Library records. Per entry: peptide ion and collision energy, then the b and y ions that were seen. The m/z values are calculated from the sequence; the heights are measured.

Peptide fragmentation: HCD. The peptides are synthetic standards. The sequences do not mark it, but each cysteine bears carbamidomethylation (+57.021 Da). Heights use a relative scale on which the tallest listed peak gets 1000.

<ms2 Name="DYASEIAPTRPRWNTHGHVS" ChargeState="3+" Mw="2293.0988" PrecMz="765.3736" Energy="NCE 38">
<peaks>
<ion moz="1008.512" intensity="430" ann="y18++"/>
<ion moz="976.972" intensity="240" ann="b17++"/>
<ion moz="972.993" intensity="480" ann="y17++"/>
<ion moz="948.461" intensity="70" ann="b16++"/>
<ion moz="929.477" intensity="170" ann="y16++"/>
<ion moz="864.956" intensity="320" ann="y15++"/>
<ion moz="808.414" intensity="280" ann="y14++"/>
<ion moz="772.895" intensity="140" ann="y13++"/>
<ion moz="566.209" intensity="70" ann="b5"/>
<ion moz="437.167" intensity="50" ann="b4"/>
<ion moz="399.199" intensity="100" ann="y4"/>
<ion moz="350.135" intensity="280" ann="b3"/>
<ion moz="342.177" intensity="110" ann="y3"/>
<ion moz="279.098" intensity="1000" ann="b2"/>
<ion moz="205.118" intensity="80" ann="y2"/>
<ion moz="106.050" intensity="50" ann="y1"/>
</peaks>
</ms2>

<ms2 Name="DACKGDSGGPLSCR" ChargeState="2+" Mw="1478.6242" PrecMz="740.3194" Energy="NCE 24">
<peaks>
<ion moz="1145.489" intensity="40" ann="b12"/>
<ion moz="1133.537" intensity="150" ann="y11"/>
<ion moz="1058.457" intensity="100" ann="b11"/>
<ion moz="1005.442" intensity="1000" ann="y10"/>
<ion moz="948.420" intensity="140" ann="y9"/>
<ion moz="848.320" intensity="50" ann="b9"/>
<ion moz="833.393" intensity="430" ann="y8"/>
<ion moz="746.361" intensity="230" ann="y7"/>
<ion moz="734.277" intensity="80" ann="b7"/>
<ion moz="689.340" intensity="50" ann="y6"/>
<ion moz="682.806" intensity="550" ann="y13++"/>
<ion moz="647.287" intensity="490" ann="y12++"/>
<ion moz="647.245" intensity="200" ann="b6"/>
<ion moz="632.318" intensity="130" ann="y5"/>
<ion moz="567.272" intensity="320" ann="y11++"/>
<ion moz="532.218" intensity="30" ann="b5"/>
<ion moz="475.197" intensity="50" ann="b4"/>
<ion moz="422.182" intensity="140" ann="y3"/>
<ion moz="347.102" intensity="350" ann="b3"/>
<ion moz="335.150" intensity="80" ann="y2"/>
<ion moz="187.071" intensity="30" ann="b2"/>
<ion moz="175.119" intensity="70" ann="y1"/>
</peaks>
</ms2>

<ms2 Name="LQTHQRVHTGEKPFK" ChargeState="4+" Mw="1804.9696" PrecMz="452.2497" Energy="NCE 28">
<peaks>
<ion moz="806.441" intensity="40" ann="y7"/>
<ion moz="782.921" intensity="20" ann="y13++"/>
<ion moz="732.397" intensity="50" ann="y12++"/>
<ion moz="708.379" intensity="20" ann="b12++"/>
<ion moz="705.393" intensity="50" ann="y6"/>
<ion moz="663.867" intensity="130" ann="y11++"/>
<ion moz="648.372" intensity="30" ann="y5"/>
<ion moz="644.331" intensity="60" ann="b11++"/>
<ion moz="599.838" intensity="30" ann="y10++"/>
<ion moz="564.969" intensity="390" ann="y14+++"/>
<ion moz="553.962" intensity="190" ann="b14+++"/>
<ion moz="522.283" intensity="1000" ann="y13+++"/>
<ion moz="504.939" intensity="20" ann="b13+++"/>
<ion moz="500.775" intensity="50" ann="b8++"/>
<ion moz="488.600" intensity="200" ann="y12+++"/>
<ion moz="480.257" intensity="30" ann="b4"/>
<ion moz="442.914" intensity="30" ann="y11+++"/>
<ion moz="403.724" intensity="70" ann="y7++"/>
<ion moz="391.234" intensity="110" ann="y3"/>
<ion moz="353.200" intensity="20" ann="y6++"/>
<ion moz="294.181" intensity="20" ann="y2"/>
<ion moz="242.150" intensity="160" ann="b2"/>
<ion moz="196.121" intensity="20" ann="y3++"/>
<ion moz="147.113" intensity="110" ann="y1"/>
</peaks>
</ms2>

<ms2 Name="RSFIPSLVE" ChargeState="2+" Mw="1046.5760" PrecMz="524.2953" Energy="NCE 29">
<peaks>
<ion moz="900.530" intensity="260" ann="b8"/>
<ion moz="801.462" intensity="1000" ann="b7"/>
<ion moz="688.378" intensity="220" ann="b6"/>
<ion moz="544.298" intensity="60" ann="y5"/>
<ion moz="504.293" intensity="180" ann="b4"/>
<ion moz="401.235" intensity="10" ann="b7++"/>
<ion moz="344.692" intensity="30" ann="b6++"/>
<ion moz="247.129" intensity="220" ann="y2"/>
<ion moz="148.060" intensity="250" ann="y1"/>
</peaks>
</ms2>

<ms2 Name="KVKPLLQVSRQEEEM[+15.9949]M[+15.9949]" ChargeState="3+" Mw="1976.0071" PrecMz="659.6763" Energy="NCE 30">
<peaks>
<ion moz="1170.477" intensity="60" ann="y9"/>
<ion moz="1071.408" intensity="90" ann="y8"/>
<ion moz="984.376" intensity="30" ann="y7"/>
<ion moz="906.488" intensity="500" ann="b15++"/>
<ion moz="832.970" intensity="800" ann="b14++"/>
<ion moz="807.545" intensity="60" ann="b7"/>
<ion moz="768.449" intensity="410" ann="b13++"/>
<ion moz="703.928" intensity="240" ann="b12++"/>
<ion moz="679.487" intensity="80" ann="b6"/>
<ion moz="575.377" intensity="100" ann="b10++"/>
<ion moz="571.174" intensity="10" ann="y4"/>
<ion moz="566.402" intensity="40" ann="b5"/>
<ion moz="453.810" intensity="40" ann="b8++"/>
<ion moz="442.131" intensity="50" ann="y3"/>
<ion moz="404.276" intensity="40" ann="b7++"/>
<ion moz="356.266" intensity="190" ann="b3"/>
<ion moz="340.247" intensity="30" ann="b6++"/>
<ion moz="313.089" intensity="510" ann="y2"/>
<ion moz="228.171" intensity="190" ann="b2"/>
<ion moz="166.053" intensity="1000" ann="y1"/>
</peaks>
</ms2>

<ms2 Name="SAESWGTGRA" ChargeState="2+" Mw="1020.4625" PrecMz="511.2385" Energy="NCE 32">
<peaks>
<ion moz="934.438" intensity="20" ann="y9"/>
<ion moz="863.401" intensity="420" ann="y8"/>
<ion moz="734.358" intensity="810" ann="y7"/>
<ion moz="647.326" intensity="560" ann="y6"/>
<ion moz="461.247" intensity="1000" ann="y5"/>
<ion moz="404.225" intensity="140" ann="y4"/>
<ion moz="375.151" intensity="70" ann="b4"/>
<ion moz="324.167" intensity="30" ann="y6++"/>
<ion moz="303.178" intensity="100" ann="y3"/>
<ion moz="288.119" intensity="180" ann="b3"/>
<ion moz="159.076" intensity="510" ann="b2"/>
</peaks>
</ms2>

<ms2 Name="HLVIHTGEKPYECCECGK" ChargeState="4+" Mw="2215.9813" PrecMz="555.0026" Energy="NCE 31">
<peaks>
<ion moz="1202.427" intensity="524" ann="y9"/>
<ion moz="1105.375" intensity="95" ann="y8"/>
<ion moz="942.311" intensity="286" ann="y7"/>
<ion moz="877.850" intensity="95" ann="y14++"/>
<ion moz="813.269" intensity="667" ann="y6"/>
<ion moz="809.321" intensity="1000" ann="y13++"/>
<ion moz="758.797" intensity="524" ann="y12++"/>
<ion moz="693.981" intensity="238" ann="y17+++"/>
<ion moz="665.765" intensity="190" ann="y10++"/>
<ion moz="656.287" intensity="190" ann="y16+++"/>
<ion moz="653.238" intensity="428" ann="y5"/>
<ion moz="618.615" intensity="48" ann="b15+++"/>
<ion moz="601.717" intensity="190" ann="y9++"/>
<ion moz="600.362" intensity="143" ann="b5"/>
<ion moz="585.569" intensity="286" ann="y14+++"/>
<ion moz="508.288" intensity="143" ann="b9++"/>
<ion moz="493.208" intensity="190" ann="y4"/>
<ion moz="463.303" intensity="952" ann="b4"/>
<ion moz="444.240" intensity="95" ann="b8++"/>
<ion moz="407.138" intensity="190" ann="y6++"/>
<ion moz="364.165" intensity="286" ann="y3"/>
<ion moz="351.208" intensity="333" ann="b6++"/>
<ion moz="350.219" intensity="476" ann="b3"/>
<ion moz="300.684" intensity="810" ann="b5++"/>
<ion moz="251.150" intensity="619" ann="b2"/>
<ion moz="204.134" intensity="238" ann="y2"/>
<ion moz="147.113" intensity="143" ann="y1"/>
</peaks>
</ms2>

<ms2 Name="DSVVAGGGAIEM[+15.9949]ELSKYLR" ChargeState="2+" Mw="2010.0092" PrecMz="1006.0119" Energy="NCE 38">
<peaks>
<ion moz="1610.821" intensity="70" ann="y15"/>
<ion moz="1425.741" intensity="47" ann="y12"/>
<ion moz="1297.682" intensity="70" ann="y10"/>
<ion moz="1184.598" intensity="163" ann="y9"/>
<ion moz="1055.555" intensity="140" ann="y8"/>
<ion moz="948.498" intensity="70" ann="y18++"/>
<ion moz="908.520" intensity="233" ann="y7"/>
<ion moz="805.914" intensity="116" ann="y15++"/>
<ion moz="779.477" intensity="349" ann="y6"/>
<ion moz="770.395" intensity="70" ann="y14++"/>
<ion moz="714.342" intensity="70" ann="b9"/>
<ion moz="713.374" intensity="47" ann="y12++"/>
<ion moz="666.393" intensity="326" ann="y5"/>
<ion moz="643.305" intensity="47" ann="b8"/>
<ion moz="579.361" intensity="186" ann="y4"/>
<ion moz="472.240" intensity="47" ann="b5"/>
<ion moz="451.266" intensity="326" ann="y3"/>
<ion moz="401.203" intensity="349" ann="b4"/>
<ion moz="302.135" intensity="1000" ann="b3"/>
<ion moz="288.203" intensity="163" ann="y2"/>
<ion moz="203.066" intensity="395" ann="b2"/>
<ion moz="175.119" intensity="582" ann="y1"/>
</peaks>
</ms2>

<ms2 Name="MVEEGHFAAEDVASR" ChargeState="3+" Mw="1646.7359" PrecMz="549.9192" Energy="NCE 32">
<peaks>
<ion moz="1216.494" intensity="30" ann="b11"/>
<ion moz="1102.528" intensity="20" ann="y10"/>
<ion moz="965.469" intensity="1000" ann="y9"/>
<ion moz="901.387" intensity="20" ann="b8"/>
<ion moz="818.400" intensity="980" ann="y8"/>
<ion moz="758.855" intensity="560" ann="y14++"/>
<ion moz="747.363" intensity="580" ann="y7"/>
<ion moz="709.321" intensity="600" ann="y13++"/>
<ion moz="683.282" intensity="30" ann="b6"/>
<ion moz="676.326" intensity="320" ann="y6"/>
<ion moz="644.799" intensity="130" ann="y12++"/>
<ion moz="580.278" intensity="230" ann="y11++"/>
<ion moz="551.767" intensity="240" ann="y10++"/>
<ion moz="547.283" intensity="280" ann="y5"/>
<ion moz="451.197" intensity="20" ann="b8++"/>
<ion moz="432.257" intensity="400" ann="y4"/>
<ion moz="415.679" intensity="20" ann="b7++"/>
<ion moz="360.159" intensity="20" ann="b3"/>
<ion moz="333.188" intensity="220" ann="y3"/>
<ion moz="262.151" intensity="80" ann="y2"/>
<ion moz="231.116" intensity="260" ann="b2"/>
<ion moz="175.119" intensity="140" ann="y1"/>
</peaks>
</ms2>

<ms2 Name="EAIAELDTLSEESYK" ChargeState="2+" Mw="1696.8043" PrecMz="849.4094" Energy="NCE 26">
<peaks>
<ion moz="1497.732" intensity="50" ann="y13"/>
<ion moz="1384.648" intensity="610" ann="y12"/>
<ion moz="1313.611" intensity="480" ann="y11"/>
<ion moz="1184.568" intensity="690" ann="y10"/>
<ion moz="1071.484" intensity="780" ann="y9"/>
<ion moz="956.457" intensity="330" ann="y8"/>
<ion moz="855.409" intensity="210" ann="y7"/>
<ion moz="843.409" intensity="60" ann="b8"/>
<ion moz="749.370" intensity="90" ann="y13++"/>
<ion moz="742.325" intensity="510" ann="y6"/>
<ion moz="692.828" intensity="40" ann="y12++"/>
<ion moz="657.309" intensity="20" ann="y11++"/>
<ion moz="655.293" intensity="120" ann="y5"/>
<ion moz="627.335" intensity="120" ann="b6"/>
<ion moz="592.788" intensity="10" ann="y10++"/>
<ion moz="526.251" intensity="130" ann="y4"/>
<ion moz="514.251" intensity="360" ann="b5"/>
<ion moz="397.208" intensity="180" ann="y3"/>
<ion moz="385.208" intensity="260" ann="b4"/>
<ion moz="314.171" intensity="790" ann="b3"/>
<ion moz="310.176" intensity="70" ann="y2"/>
<ion moz="201.087" intensity="1000" ann="b2"/>
<ion moz="147.113" intensity="60" ann="y1"/>
</peaks>
</ms2>

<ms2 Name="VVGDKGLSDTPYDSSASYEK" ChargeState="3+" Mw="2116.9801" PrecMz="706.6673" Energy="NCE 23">
<peaks>
<ion moz="1247.543" intensity="20" ann="y11"/>
<ion moz="1146.495" intensity="270" ann="y10"/>
<ion moz="1049.442" intensity="150" ann="y9"/>
<ion moz="1009.963" intensity="60" ann="y19++"/>
<ion moz="986.445" intensity="10" ann="b19++"/>
<ion moz="972.500" intensity="430" ann="b10"/>
<ion moz="960.429" intensity="550" ann="y18++"/>
<ion moz="886.379" intensity="260" ann="y8"/>
<ion moz="874.405" intensity="20" ann="y16++"/>
<ion moz="871.452" intensity="100" ann="b9"/>
<ion moz="771.352" intensity="150" ann="y7"/>
<ion moz="761.357" intensity="20" ann="b15++"/>
<ion moz="717.841" intensity="30" ann="b14++"/>
<ion moz="684.320" intensity="80" ann="y6"/>
<ion moz="674.325" intensity="90" ann="b13++"/>
<ion moz="669.393" intensity="40" ann="b7"/>
<ion moz="624.275" intensity="90" ann="y11++"/>
<ion moz="616.812" intensity="50" ann="b12++"/>
<ion moz="597.288" intensity="50" ann="y5"/>
<ion moz="573.751" intensity="1000" ann="y10++"/>
<ion moz="535.280" intensity="70" ann="b11++"/>
<ion moz="526.251" intensity="70" ann="y4"/>
<ion moz="486.753" intensity="210" ann="b10++"/>
<ion moz="439.219" intensity="20" ann="y3"/>
<ion moz="436.230" intensity="30" ann="b9++"/>
<ion moz="199.144" intensity="190" ann="b2"/>
<ion moz="147.113" intensity="20" ann="y1"/>
</peaks>
</ms2>

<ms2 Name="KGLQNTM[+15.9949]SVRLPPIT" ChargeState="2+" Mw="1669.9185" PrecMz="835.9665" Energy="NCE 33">
<peaks>
<ion moz="1372.725" intensity="40" ann="y12"/>
<ion moz="1244.667" intensity="190" ann="y11"/>
<ion moz="1131.594" intensity="70" ann="b10"/>
<ion moz="1130.624" intensity="90" ann="y10"/>
<ion moz="1029.576" intensity="80" ann="y9"/>
<ion moz="975.493" intensity="30" ann="b9"/>
<ion moz="882.541" intensity="190" ann="y8"/>
<ion moz="789.392" intensity="30" ann="b7"/>
<ion moz="776.437" intensity="140" ann="b14++"/>
<ion moz="719.895" intensity="70" ann="b13++"/>
<ion moz="696.440" intensity="200" ann="y6"/>
<ion moz="671.369" intensity="130" ann="b12++"/>
<ion moz="642.357" intensity="40" ann="b6"/>
<ion moz="622.843" intensity="40" ann="b11++"/>
<ion moz="566.301" intensity="140" ann="b10++"/>
<ion moz="541.309" intensity="90" ann="b5"/>
<ion moz="540.339" intensity="40" ann="y5"/>
<ion moz="427.255" intensity="1000" ann="y4"/>
<ion moz="330.202" intensity="140" ann="y3"/>
<ion moz="299.208" intensity="170" ann="b3"/>
<ion moz="233.150" intensity="30" ann="y2"/>
<ion moz="186.124" intensity="60" ann="b2"/>
<ion moz="120.066" intensity="30" ann="y1"/>
</peaks>
</ms2>

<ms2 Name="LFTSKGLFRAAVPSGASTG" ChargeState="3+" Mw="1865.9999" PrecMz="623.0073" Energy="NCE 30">
<peaks>
<ion moz="1291.752" intensity="344" ann="b12"/>
<ion moz="1192.684" intensity="51" ann="b11"/>
<ion moz="845.967" intensity="344" ann="b17++"/>
<ion moz="802.451" intensity="828" ann="b16++"/>
<ion moz="766.933" intensity="788" ann="b15++"/>
<ion moz="753.407" intensity="192" ann="y16++"/>
<ion moz="747.440" intensity="51" ann="b7"/>
<ion moz="738.422" intensity="263" ann="b14++"/>
<ion moz="709.891" intensity="30" ann="y15++"/>
<ion moz="694.906" intensity="71" ann="b13++"/>
<ion moz="646.380" intensity="1000" ann="b12++"/>
<ion moz="617.333" intensity="101" ann="y13++"/>
<ion moz="596.846" intensity="162" ann="b11++"/>
<ion moz="577.334" intensity="71" ann="b5"/>
<ion moz="576.262" intensity="121" ann="y7"/>
<ion moz="449.239" intensity="40" ann="b4"/>
<ion moz="362.207" intensity="141" ann="b3"/>
<ion moz="264.119" intensity="182" ann="y3"/>
<ion moz="261.160" intensity="414" ann="b2"/>
<ion moz="177.087" intensity="990" ann="y2"/>
</peaks>
</ms2>